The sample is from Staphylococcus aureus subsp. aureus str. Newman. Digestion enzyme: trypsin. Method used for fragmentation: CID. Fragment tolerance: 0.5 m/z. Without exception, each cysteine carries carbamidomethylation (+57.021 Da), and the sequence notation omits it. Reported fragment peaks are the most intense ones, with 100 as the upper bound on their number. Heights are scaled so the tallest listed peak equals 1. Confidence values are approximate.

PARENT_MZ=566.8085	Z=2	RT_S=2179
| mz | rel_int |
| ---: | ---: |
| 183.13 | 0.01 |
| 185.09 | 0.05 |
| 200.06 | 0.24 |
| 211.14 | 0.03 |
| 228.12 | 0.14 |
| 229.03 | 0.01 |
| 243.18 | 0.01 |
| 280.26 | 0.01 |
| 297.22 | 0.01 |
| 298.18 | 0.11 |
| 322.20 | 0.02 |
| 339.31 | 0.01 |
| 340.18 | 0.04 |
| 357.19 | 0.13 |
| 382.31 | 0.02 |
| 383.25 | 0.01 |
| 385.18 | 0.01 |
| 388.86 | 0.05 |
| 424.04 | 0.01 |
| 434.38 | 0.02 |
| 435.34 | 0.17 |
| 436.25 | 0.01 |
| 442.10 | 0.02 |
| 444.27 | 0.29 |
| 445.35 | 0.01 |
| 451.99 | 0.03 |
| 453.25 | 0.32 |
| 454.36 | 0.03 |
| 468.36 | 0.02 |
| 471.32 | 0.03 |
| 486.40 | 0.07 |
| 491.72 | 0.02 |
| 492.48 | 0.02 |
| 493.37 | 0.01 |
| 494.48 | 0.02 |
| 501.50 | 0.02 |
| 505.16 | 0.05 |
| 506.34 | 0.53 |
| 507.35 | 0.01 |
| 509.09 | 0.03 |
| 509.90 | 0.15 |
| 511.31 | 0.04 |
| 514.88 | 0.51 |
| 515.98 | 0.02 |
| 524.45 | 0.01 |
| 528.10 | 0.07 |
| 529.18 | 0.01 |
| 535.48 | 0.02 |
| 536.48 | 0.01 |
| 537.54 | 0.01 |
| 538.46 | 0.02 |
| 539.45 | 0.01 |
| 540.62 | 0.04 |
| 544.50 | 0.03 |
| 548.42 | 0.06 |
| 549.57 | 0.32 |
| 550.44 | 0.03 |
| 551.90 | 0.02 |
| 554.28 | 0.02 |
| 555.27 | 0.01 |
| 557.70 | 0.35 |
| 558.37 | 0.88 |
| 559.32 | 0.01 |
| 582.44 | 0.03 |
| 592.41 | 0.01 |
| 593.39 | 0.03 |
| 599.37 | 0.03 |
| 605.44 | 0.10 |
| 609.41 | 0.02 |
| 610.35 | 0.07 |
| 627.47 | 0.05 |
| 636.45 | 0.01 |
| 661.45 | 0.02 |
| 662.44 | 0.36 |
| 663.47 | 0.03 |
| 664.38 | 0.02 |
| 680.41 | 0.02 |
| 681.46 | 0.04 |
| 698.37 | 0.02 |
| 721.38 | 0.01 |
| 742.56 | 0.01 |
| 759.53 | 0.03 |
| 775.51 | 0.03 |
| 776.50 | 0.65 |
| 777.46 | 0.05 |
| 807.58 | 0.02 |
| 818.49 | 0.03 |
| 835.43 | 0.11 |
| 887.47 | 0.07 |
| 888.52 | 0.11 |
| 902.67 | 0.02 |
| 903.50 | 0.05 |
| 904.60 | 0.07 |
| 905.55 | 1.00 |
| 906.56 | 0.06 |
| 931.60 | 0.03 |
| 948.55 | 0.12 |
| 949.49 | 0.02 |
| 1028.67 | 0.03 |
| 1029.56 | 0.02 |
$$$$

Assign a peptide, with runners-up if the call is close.
NIENGVAHIR[+10.0083] 0.99

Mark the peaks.
185.09 is y1, 200.06 is a2, 211.14 is b2-NH3, 228.12 is b2, 298.18 is y2, 340.18 is b3-NH3, 357.19 is b3, 388.86 is y7++, 435.34 is y3, 436.25 is y3 isotope, 444.27 is y8-H2O++, 453.25 is b4-H2O or y8++, 471.32 is b4, 506.34 is y4, 507.35 is y4 isotope, 509.90 is y9++, 511.31 is b5-NH3, 557.70 is precursor-H2O++, 599.37 is a6, 605.44 is y5, 609.41 is b6-H2O, 610.35 is b6-NH3, 627.47 is b6, 662.44 is y6, 663.47 is y6 isotope, 680.41 is b7-H2O, 698.37 is b7, 759.53 is y7-NH3, 776.50 is y7, 777.46 is y7 isotope, 818.49 is b8-NH3, 835.43 is b8, 887.47 is y8-H2O, 888.52 is y8-NH3, 905.55 is y8, 906.56 is y8 isotope, 931.60 is b9-NH3, 948.55 is b9, 949.49 is b9 isotope